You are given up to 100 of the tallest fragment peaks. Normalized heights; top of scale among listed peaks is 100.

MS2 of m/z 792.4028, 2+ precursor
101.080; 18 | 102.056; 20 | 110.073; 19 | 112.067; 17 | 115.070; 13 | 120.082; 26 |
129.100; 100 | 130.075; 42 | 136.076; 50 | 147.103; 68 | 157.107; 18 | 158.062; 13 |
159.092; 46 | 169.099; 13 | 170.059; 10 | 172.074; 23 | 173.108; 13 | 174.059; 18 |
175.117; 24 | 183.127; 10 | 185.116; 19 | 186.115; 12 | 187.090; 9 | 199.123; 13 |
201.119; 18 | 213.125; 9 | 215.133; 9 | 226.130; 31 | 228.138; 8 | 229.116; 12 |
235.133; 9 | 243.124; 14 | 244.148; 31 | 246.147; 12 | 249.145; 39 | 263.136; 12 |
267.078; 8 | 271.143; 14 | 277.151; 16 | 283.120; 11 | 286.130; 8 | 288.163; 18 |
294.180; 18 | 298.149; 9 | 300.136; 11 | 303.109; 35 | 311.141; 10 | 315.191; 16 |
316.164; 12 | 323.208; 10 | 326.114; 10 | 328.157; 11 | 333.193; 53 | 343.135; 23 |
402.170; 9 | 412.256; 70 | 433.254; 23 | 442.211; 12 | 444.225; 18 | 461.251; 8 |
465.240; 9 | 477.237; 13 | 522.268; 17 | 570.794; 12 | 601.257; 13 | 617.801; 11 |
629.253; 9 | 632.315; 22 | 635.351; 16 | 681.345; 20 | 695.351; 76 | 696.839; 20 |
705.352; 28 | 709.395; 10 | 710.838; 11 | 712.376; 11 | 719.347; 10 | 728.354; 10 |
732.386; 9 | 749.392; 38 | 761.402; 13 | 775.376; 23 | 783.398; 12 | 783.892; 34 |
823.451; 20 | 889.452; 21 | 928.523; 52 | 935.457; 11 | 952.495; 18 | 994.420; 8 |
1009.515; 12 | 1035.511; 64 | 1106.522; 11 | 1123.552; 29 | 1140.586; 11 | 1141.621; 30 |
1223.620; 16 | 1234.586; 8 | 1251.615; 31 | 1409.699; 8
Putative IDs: {"LYRFDKEGNQWK": "secure"}
Chemical formula: C73H106N20O20; Share of listed intensity explained: 30%; Protein match: RanBD1 domain-containing protein (KY290_029378, A0ABQ7UKK6); Protein positions: 56-67; Taxon: Solanum tuberosum; Neutral mass: 1582.791 Da; Order taken from the database: L1-Y2, F4-D5
Fragment annotation: {"102.056": "immonium E", "120.082": "immonium F", "136.076": "immonium Y", "159.092": "immonium W", "277.151": "b2", "316.164": "y2-NH3", "333.193": "y2", "433.254": "b3", "444.225": "y3-NH3", "461.251": "y3", "617.801": "b10-NH3++", "632.315": "y5", "695.351": "b5", "710.838": "b11-NH3++", "719.347": "b11++", "783.398": "prec-H2O++", "783.892": "prec-NH3++", "823.451": "b6", "889.452": "y7", "935.457": "b7-NH3", "952.495": "b7", "1009.515": "b8", "1106.522": "b9-NH3", "1123.552": "b9", "1223.620": "a10", "1234.586": "b10-NH3", "1251.615": "b10"}

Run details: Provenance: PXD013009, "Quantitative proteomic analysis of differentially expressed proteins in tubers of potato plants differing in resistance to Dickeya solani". Source organism: Solanum tuberosum. Conditions of this sample: material: tuber tissue. Digestion: trypsin. Spectra from Q Exactive.